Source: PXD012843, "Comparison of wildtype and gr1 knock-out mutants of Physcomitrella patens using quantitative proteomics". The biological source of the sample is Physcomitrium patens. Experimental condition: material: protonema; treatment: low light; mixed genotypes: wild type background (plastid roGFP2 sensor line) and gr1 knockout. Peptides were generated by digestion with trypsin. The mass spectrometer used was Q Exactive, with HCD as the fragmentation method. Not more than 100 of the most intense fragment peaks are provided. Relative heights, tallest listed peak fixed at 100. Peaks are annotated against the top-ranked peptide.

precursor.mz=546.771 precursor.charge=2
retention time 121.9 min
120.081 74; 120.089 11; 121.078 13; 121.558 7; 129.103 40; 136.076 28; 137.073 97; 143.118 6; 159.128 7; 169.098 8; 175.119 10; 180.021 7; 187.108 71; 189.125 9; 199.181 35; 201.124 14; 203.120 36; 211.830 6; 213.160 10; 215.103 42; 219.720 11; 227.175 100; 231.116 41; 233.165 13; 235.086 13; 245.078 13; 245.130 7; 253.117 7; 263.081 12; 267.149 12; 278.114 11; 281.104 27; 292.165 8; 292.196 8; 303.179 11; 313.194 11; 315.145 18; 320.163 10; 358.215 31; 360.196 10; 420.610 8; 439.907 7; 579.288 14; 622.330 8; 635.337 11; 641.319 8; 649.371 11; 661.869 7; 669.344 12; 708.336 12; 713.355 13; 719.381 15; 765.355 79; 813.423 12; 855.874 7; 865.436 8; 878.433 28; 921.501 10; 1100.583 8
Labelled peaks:
y6 765.355
imm(F) 120.081
a2 187.108
b2 215.103
y7 878.433
y4 579.288
y5 708.336
y2 303.179
y1 175.119
Top candidate: DVIGEFEQR
Confidence in the match: near certain, 99%
Intensity explained: 29%
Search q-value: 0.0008
Taxon: Physcomitrium patens
Measured neutral mass: 1091.527 Da